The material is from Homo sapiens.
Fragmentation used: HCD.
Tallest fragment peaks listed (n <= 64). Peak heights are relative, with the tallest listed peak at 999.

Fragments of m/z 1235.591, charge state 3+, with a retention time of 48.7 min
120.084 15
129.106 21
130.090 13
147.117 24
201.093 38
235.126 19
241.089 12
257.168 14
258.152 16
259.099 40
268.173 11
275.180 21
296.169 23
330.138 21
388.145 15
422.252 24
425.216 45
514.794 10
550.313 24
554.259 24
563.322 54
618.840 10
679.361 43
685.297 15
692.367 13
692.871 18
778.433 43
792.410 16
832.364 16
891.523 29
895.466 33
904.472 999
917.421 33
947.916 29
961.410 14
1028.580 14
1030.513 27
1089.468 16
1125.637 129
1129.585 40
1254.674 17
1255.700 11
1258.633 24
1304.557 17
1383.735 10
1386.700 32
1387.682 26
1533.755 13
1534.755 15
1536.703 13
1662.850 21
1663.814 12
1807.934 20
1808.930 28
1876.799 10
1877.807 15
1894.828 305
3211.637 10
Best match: [Acetyl]-DSELASQATAEFEKAMKELAEEEPHLVEQFQK
How sure: weak
Peak assignments: nothing assigned